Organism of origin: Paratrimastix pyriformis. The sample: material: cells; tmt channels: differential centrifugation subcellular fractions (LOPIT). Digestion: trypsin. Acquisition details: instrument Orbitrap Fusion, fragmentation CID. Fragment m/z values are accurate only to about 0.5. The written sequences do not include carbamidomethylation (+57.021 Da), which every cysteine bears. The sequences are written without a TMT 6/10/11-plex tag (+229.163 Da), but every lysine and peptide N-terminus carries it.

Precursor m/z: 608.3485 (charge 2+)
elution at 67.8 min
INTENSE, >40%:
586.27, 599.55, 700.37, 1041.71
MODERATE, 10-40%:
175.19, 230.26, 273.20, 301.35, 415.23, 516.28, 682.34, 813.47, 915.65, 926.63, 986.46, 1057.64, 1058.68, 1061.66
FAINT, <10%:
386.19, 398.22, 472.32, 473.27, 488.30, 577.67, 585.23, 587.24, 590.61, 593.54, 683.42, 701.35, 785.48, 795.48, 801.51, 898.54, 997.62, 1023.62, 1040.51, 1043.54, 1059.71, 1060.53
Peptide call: ANTPSLIDR
Probability correct: 0.99
Modifications: only the fixed ones | Formula: C49[13C]4H91N14[15N]O17 | Monoisotopic mass: 1214.6822 Da | Mass error: +0.2 ppm | Share of listed intensity explained: 65% | Cleavages seen: 5 of 8 | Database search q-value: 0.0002 | From protein: Uncharacterized protein (PAPYR_757, A0ABQ8UYV0) | Residues: 294-302 | Organism: Paratrimastix pyriformis
Fragment matches:
m/z 175.19: y1
m/z 801.51: y7
m/z 915.65: y8
m/z 301.35: b1
m/z 415.23: b2
m/z 813.47: b6
m/z 926.63: b7
m/z 1041.71: b8
m/z 386.19: y3-NH3
m/z 398.22: b2-NH3
m/z 795.48: b6-H2O
m/z 1023.62: b8-H2O
m/z 273.20: a1
m/z 488.30: a3
m/z 785.48: a6
m/z 516.28: b3 or y4
m/z 682.34: b5-H2O or y6-H2O
m/z 700.37: y6 or b5
m/z 599.55: prec-H2O 2+